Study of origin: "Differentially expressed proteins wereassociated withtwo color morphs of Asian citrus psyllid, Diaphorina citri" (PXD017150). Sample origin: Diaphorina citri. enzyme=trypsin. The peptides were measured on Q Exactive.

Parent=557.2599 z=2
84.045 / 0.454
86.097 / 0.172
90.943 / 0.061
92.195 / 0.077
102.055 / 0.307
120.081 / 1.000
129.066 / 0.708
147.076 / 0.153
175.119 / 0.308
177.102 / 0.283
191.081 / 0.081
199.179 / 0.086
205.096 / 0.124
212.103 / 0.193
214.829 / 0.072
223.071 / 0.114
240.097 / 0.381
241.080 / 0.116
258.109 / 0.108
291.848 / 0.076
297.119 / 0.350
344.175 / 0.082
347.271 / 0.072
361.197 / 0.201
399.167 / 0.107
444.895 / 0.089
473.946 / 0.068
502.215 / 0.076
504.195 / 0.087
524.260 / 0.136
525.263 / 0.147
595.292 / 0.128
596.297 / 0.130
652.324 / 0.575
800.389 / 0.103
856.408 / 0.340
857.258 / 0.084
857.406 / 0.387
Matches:
#1 EQGFGAYWR - 99%
Modified residues: none
Share of listed intensity explained: 70%
Backbone bonds with an ion: 6 of 8
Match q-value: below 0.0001
Protein's organism: Diaphorina citri
Precursor neutral mass: 1112.505 Da
Residues the ladder does not order: E1-Q2, G3-F4
Peaks accounted for:
| m/z | ion |
|---|---|
| 120.08 | F immonium |
| 129.07 | GA internal |
| 652.32 | y5 |
| 84.05 | E-18 immonium |
| 240.10 | b2-18 |
| 297.12 | b3-18 |
| 856.41 | y7 |
| 175.12 | y1 |
| 102.06 | a1 |
| 177.10 | GF-28 internal |
| 361.20 | y2 |
| 524.26 | y3 |
| 595.29 | y4 |
| 205.10 | GF internal |
| 241.08 | b2-17 |
| 258.11 | b2 |
| 344.18 | y2-17 |